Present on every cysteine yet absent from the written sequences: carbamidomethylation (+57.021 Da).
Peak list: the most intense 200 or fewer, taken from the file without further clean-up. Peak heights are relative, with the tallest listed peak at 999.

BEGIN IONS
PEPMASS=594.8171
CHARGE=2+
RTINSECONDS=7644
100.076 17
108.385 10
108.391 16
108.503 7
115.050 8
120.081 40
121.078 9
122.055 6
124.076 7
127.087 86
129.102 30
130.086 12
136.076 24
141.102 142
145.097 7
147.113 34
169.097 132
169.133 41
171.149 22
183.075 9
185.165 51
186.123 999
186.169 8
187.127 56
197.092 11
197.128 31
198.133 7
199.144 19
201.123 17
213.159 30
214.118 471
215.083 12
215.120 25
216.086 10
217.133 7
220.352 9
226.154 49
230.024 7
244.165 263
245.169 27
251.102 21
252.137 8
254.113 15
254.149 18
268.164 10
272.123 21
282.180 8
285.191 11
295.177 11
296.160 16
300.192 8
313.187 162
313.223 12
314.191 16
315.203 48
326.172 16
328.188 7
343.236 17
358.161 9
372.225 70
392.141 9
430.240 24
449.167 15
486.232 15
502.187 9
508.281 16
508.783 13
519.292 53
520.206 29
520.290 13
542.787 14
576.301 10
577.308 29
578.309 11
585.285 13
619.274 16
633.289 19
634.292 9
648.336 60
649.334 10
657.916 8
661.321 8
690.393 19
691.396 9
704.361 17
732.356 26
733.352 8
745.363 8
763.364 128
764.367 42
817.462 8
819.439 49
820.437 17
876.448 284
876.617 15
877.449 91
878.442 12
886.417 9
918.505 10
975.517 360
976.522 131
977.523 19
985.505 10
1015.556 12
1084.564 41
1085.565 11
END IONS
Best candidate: NVVLDEFGAPK
P(correct): 99%
Close rivals: nothing close
PTMs: none
Calculated monoisotopic mass: 1187.6186 Da
Precursor error: +0.8 ppm
Observed mass: 1187.620 Da
Order not shown by the fragments: N1-V2
What each peak is:
mz,ion
120.081,imm(F)
129.102,y(1)-H2O
130.086,y(1)-NH3
141.102,internal AP-CO
147.113,y(1)
169.097,internal AP
171.149,internal VV-CO
185.165,internal VL-CO
186.123,a(2)
186.169,internal VL-CO M+1
187.127,a(2) M+1
197.092,b(2)-NH3
199.144,internal VV
213.159,internal VL
214.118,b(2)
215.120,b(2) M+1
226.154,y(2)-H2O
244.165,y(2)
245.169,y(2) M+1
285.191,a(3)
295.177,b(3)-H2O
296.160,b(3)-NH3
313.187,b(3)
314.191,b(3) M+1
315.203,y(3)
328.188,internal VLD
358.161,internal LDE
372.225,y(4)
449.167,internal DEFG
519.292,y(5)
648.336,y(6)
649.334,y(6) M+1
763.364,y(7)
764.367,y(7) M+1
876.448,y(8)
877.449,y(8) M+1
975.517,y(9)
976.522,y(9) M+1
977.523,y(9) M+2

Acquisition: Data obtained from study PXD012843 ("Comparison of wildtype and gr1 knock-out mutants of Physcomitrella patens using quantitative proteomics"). The sample analysed here came from Physcomitrium patens. Conditions of this sample: material: protonema; treatment: low light; mixed genotypes: wild type background (plastid roGFP2 sensor line) and gr1 knockout. Enzyme: trypsin. Fragmentation: HCD; instrument: Q Exactive.